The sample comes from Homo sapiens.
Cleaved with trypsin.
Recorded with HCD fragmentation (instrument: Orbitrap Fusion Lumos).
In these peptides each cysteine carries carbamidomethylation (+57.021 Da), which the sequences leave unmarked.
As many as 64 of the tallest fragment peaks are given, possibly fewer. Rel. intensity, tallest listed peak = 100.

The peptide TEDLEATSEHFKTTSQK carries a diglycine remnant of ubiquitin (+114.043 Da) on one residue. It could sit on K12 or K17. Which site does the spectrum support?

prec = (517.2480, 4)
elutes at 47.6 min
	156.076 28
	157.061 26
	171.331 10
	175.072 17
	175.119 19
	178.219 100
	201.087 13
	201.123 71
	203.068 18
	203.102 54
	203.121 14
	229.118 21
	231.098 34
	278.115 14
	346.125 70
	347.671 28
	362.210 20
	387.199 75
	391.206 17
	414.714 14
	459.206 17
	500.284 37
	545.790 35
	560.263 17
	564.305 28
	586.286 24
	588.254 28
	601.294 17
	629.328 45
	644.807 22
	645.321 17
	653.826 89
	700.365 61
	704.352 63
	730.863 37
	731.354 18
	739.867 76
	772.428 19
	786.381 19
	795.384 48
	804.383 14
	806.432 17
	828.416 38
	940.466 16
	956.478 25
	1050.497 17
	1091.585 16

With the modification on K12 there is a fit to y3 at 362.210 and y5 at 564.305; with it on K17 there is not. K12 is the modified position, so the peptide reads TEDLEATSEHFK(+114.04)TTSQK.

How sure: high
Peak assignments: 362.210 y3, 564.305 y5, 806.432 y6, 545.790 y8 2+, 653.826 y10 2+, 704.352 y11 2+, 739.867 y12 2+, 804.383 y13 2+, 231.098 b2, 346.125 b3, 459.206 b4, 588.254 b5, 601.294 y9-H2O 2+, 644.807 y10-H2O 2+, 645.321 y10-NH3 2+, 730.863 y12-H2O 2+, 731.354 y12-NH3 2+, 795.384 y13-H2O 2+, 203.102 a2, 201.087 internal EA, 201.123 internal DL-CO, 229.118 internal DL